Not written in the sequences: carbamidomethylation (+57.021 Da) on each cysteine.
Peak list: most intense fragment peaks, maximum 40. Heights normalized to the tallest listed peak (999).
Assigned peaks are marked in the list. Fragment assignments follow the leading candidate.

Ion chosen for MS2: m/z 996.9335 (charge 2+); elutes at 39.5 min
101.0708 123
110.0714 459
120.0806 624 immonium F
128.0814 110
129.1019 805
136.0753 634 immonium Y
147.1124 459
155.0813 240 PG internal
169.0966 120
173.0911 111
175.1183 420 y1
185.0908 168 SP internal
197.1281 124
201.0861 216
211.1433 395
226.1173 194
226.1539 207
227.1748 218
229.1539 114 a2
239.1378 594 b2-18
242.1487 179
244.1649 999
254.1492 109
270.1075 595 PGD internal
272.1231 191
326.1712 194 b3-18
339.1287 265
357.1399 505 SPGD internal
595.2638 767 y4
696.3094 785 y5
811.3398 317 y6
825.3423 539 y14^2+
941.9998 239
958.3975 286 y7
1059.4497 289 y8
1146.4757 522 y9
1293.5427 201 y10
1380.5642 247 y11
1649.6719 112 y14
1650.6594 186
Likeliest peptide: (ac)-TLSPGDSFSTFDTPYCR
Estimated confidence: firm
Mods: acetylation on the N-terminus
Elemental formula: C87H125N21O31S
Calculated mass: 1991.8571 Da
Mass error: -2.3 ppm
Cleavages seen: 10 of 16
Protein: Omega-amidase NIT2 (NIT2, Q9NQR4)
Precursor neutral mass: 1991.852 Da
Residues the ladder does not order: T1-S3, P4-D6, P14-C16

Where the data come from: Origin (species): Homo sapiens. Conditions of this sample: run type: fraction series; strain: MHCC97H; material: cells; health: hepatocellular carcinoma; method: Q Exactive, data-dependent LC-MS/MS. Peptide fragmentation: HCD.